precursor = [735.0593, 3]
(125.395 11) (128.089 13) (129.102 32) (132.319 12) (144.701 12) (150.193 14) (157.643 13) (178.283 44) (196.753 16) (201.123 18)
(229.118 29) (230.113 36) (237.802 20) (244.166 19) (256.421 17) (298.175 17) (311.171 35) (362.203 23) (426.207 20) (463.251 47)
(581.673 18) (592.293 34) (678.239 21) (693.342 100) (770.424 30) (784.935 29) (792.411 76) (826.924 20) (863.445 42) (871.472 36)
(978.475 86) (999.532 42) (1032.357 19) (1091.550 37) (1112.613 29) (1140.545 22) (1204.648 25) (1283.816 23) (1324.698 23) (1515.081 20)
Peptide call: MSKPNVLTQILDAVTETNTK
Confidence in the match: 0.99
Calculated monoisotopic mass: 2202.1566 Da
Precursor error: -0.2 ppm
Bond coverage: 11 of 19
Marked peaks: 693.342 (y6); 978.475 (y9); 792.411 (y7); 463.251 (y4); 999.532 (b9); 863.445 (y8); 1091.550 (y10); 230.113 (internal TQ); 871.472 (b8); 311.171 (internal PNV); 592.293 (y5); 129.102 (y1-H2O); 770.424 (b7); 229.118 (internal LD); 1112.613 (b10); 1204.648 (y11); 362.203 (y3); 201.123 (internal VT)

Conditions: Cleavage enzyme: trypsin. Mass spectrometer used: Q Exactive.